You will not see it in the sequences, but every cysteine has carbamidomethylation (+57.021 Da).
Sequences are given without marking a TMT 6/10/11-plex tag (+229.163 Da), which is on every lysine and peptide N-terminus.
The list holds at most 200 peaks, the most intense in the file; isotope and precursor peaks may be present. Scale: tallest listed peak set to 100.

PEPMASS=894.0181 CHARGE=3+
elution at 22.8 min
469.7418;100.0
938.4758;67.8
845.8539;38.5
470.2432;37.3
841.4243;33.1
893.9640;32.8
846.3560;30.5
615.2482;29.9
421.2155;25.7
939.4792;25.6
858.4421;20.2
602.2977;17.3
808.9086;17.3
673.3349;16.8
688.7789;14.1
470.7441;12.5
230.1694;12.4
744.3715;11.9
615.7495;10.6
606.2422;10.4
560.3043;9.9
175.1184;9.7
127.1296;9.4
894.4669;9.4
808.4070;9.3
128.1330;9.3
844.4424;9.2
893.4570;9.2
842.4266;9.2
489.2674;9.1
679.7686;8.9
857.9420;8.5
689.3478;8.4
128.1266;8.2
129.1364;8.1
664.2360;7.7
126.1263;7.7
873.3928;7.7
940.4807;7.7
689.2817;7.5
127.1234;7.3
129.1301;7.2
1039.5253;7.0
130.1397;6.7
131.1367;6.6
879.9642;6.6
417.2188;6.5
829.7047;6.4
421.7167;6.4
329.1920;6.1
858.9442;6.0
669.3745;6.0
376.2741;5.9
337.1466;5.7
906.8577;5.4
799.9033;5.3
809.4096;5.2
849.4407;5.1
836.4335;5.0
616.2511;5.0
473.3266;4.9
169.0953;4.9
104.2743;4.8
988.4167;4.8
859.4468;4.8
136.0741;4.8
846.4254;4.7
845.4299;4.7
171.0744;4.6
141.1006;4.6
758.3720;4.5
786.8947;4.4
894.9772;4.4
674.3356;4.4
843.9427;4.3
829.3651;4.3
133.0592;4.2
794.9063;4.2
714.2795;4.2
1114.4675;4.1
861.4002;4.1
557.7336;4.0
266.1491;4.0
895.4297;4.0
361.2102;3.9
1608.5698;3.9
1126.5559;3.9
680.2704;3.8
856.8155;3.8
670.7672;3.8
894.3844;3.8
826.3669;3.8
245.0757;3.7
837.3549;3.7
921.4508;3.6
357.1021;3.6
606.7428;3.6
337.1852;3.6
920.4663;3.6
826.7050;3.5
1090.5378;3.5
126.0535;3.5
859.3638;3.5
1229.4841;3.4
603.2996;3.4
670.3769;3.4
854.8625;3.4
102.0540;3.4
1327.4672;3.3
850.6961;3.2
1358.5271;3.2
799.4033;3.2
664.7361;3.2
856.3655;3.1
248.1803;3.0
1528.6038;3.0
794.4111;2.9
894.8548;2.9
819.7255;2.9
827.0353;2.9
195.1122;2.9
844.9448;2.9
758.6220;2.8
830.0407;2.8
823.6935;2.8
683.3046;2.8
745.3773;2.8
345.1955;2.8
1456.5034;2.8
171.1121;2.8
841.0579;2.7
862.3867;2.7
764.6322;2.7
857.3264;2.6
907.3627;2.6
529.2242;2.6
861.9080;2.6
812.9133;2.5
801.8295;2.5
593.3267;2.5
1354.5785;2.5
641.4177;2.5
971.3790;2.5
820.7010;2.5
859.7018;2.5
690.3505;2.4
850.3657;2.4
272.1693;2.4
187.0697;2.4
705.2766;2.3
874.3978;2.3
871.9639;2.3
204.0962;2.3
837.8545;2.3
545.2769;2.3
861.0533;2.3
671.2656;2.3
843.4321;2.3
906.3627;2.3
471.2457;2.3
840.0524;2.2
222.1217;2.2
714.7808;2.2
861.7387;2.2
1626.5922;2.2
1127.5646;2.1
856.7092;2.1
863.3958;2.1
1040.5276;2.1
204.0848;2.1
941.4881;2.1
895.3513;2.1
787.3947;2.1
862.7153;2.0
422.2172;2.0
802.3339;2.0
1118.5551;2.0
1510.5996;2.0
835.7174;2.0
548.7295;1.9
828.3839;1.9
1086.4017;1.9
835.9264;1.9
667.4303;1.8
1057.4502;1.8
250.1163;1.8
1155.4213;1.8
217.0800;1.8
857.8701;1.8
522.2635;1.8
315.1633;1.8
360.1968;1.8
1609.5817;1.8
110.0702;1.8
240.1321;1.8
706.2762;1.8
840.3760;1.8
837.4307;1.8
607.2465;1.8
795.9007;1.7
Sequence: MQAES(ph)DDS(ph)GDESTPPAAGQGGGAR (99%)
Elemental formula: C96[13C]4H161N30[15N]O49P2S
Monoisotopic mass: 2679.0360 Da
Mass error: -1.3 ppm
Source protein: Oxysterol-binding protein (osbp, A0AB32TLT7)
Fragment annotation: {"102.0540": "imm. E", "126.1263": "reporter ion", "127.1234": "reporter ion", "127.1296": "reporter ion", "128.1266": "reporter ion", "128.1330": "reporter ion", "129.1301": "reporter ion", "129.1364": "reporter ion", "130.1397": "reporter ion", "131.1367": "reporter ion", "141.1006": "int PA-CO", "169.0953": "int PA", "175.1184": "y1", "195.1122": "int PP", "217.0800": "int ES", "230.1694": "intact tag", "240.1321": "int PAA", "245.0757": "int DE", "266.1491": "int PPA", "337.1852": "int PPAA", "360.1968": "y4", "361.2102": "b1", "417.2188": "y5", "421.2155": "y10^2+", "421.7167": "y10^2+ M+1", "422.2172": "y10^2+ M+2", "469.7418": "y11^2+", "470.2432": "y11^2+ M+1", "470.7441": "y11^2+ M+2", "471.2457": "y11^2+ M+3", "489.2674": "b2", "522.2635": "int PPAAGQ", "545.2769": "y6", "560.3043": "b3", "602.2977": "y7", "603.2996": "y7 M+1", "673.3349": "y8", "674.3356": "y8 M+1", "689.3478": "b4", "690.3505": "b4 M+1", "744.3715": "y9", "745.3773": "y9 M+1", "758.3720": "b5-H3PO4", "841.4243": "y10", "842.4266": "y10 M+1", "843.4321": "y10 M+2", "873.3928": "b6-H3PO4", "874.3978": "b6-H3PO4 M+1", "921.4508": "y11-NH3", "938.4758": "y11", "939.4792": "y11 M+1", "940.4807": "y11 M+2", "941.4881": "y11 M+3", "971.3790": "b6", "988.4167": "b7-H3PO4", "1039.5253": "y12", "1040.5276": "y12 M+1", "1086.4017": "b7", "1126.5559": "y13", "1127.5646": "y13 M+1", "1155.4213": "b8-H3PO4", "1327.4672": "b10-H3PO4", "1456.5034": "b11-H3PO4"}

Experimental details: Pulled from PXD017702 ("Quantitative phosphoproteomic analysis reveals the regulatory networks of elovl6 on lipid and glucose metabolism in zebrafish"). Material from Danio rerio was analysed. Sample details: material: liver; extract: IMAC phosphopeptide enrichment; tmt mix: wild type and elovl6 knockout livers. Digestion: trypsin. Instrument: Q Exactive Plus (fragmentation by HCD).